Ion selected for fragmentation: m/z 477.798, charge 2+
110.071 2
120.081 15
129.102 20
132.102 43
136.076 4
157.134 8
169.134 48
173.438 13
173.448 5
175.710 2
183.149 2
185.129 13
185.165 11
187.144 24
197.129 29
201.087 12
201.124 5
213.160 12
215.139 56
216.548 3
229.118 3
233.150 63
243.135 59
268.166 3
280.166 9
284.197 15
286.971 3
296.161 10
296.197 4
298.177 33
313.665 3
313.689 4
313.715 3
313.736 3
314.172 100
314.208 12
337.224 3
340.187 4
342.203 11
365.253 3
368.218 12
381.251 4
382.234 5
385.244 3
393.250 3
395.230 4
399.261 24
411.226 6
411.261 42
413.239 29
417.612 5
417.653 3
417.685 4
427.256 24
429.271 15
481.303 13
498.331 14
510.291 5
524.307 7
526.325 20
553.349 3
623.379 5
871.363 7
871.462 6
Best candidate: LEALVPVTI [high, 99%]
Modified residues: none | Elemental formula: C45H79N9O13 | Matched intensity: 77% | Bonds covered: 7 of 8 | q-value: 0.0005 | Source protein: Vigilin (HDLBP, Q00341) | Position in protein: 967-975 | Species: Homo sapiens
Fragment annotation:
* 132.102 = y1
* 157.134 = int AL-CO
* 169.134 = int VP-CO
* 185.129 = int AL
* 185.165 = int LV-CO
* 197.129 = int VP
* 201.087 = int EA
* 201.124 = int VT
* 213.160 = int LV
* 215.139 = a2
* 233.150 = y2
* 243.135 = b2
* 280.166 = int PVT-H2O
* 284.197 = int ALV
* 296.161 = b3-H2O
* 296.197 = int VPV
* 298.177 = int PVT
* 314.172 = b3
* 314.208 = y3-H2O
* 381.251 = int ALVP
* 399.261 = a4
* 411.261 = y4-H2O
* 413.239 = int EALV
* 427.256 = b4
* 429.271 = y4
* 498.331 = a5
* 526.325 = b5
* 623.379 = b6

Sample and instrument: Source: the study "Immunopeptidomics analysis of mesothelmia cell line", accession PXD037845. Organism: Homo sapiens. Cryomilled cells lysed in IGEPAL buffer; HLA-I complexes captured with W6/32 antibody, eluted with 10% acetic acid, RP-HPLC fractionated into 48 fractions concatenated to 10; nanoLC C18 Orbitrap Fusion DDA, HCD, no enzyme. The analysis was done without digesting the sample with a protease. Spectra from Orbitrap Fusion.